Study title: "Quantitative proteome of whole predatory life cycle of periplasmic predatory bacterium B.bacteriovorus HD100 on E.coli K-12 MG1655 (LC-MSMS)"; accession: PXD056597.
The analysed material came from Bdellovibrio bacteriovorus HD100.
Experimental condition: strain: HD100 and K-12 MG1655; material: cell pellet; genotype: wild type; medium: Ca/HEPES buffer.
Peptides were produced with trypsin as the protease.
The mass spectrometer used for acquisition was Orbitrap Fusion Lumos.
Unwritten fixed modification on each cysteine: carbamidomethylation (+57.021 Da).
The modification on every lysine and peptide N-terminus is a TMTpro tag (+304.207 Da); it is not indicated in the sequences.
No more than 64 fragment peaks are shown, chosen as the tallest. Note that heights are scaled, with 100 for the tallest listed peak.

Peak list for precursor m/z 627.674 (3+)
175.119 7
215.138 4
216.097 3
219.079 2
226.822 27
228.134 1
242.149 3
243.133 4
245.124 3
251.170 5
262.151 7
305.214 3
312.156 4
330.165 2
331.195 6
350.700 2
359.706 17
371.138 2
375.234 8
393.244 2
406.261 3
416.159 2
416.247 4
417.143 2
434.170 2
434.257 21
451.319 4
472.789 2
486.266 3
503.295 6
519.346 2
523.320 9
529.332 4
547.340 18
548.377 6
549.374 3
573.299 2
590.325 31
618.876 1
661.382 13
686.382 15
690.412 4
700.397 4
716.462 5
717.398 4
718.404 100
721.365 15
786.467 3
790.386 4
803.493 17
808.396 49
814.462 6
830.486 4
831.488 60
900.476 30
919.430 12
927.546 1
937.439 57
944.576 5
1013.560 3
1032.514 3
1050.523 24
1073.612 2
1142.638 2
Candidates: {"EINGLIESMSQISR": 0.99}
Formula: C73[13C]7H138N20[15N]2O27S
Explained intensity: 77%
Bond coverage: 13 of 13
From protein: Chemotaxis protein (B9G79_03120, A0A1Z3N586)
Protein's organism: Bdellovibrio bacteriovorus
Neutral mass: 1880.000 Da
Fragment annotation:
b4+ 718.40
b5+ 831.49
y8+ 937.44
y7+ 808.40
y5+ 590.33
y9+ 1050.52
b1+ 434.26
b2+ 547.34
a5+ 803.49
y6+ 721.37
b3+ 661.38
y8-H2O+ 919.43
y3+ 375.23
y2+ 262.15
y1+ 175.12
b5-NH3+ 814.46
y4+ 503.30
b6+ 944.58
a4+ 690.41
b4-H2O+ 700.40
internal IES-H2O 312.16
internal IE 243.13
y7-H2O+ 790.39
b2-H2O+ 529.33
internal IE-CO 215.14
whole tag 305.21
y9-H2O+ 1032.51
internal SQ 216.10
a1+ 406.26
y4-NH3+ 486.27
internal QI 242.15
y2-NH3+ 245.12
internal SMSQ 434.17
internal IES 330.17
a2+ 519.35
y5-NH3+ 573.30
b7+ 1073.61
internal SM 219.08
b8-H2O+ 1142.64
b6-NH3+ 927.55
internal IN 228.13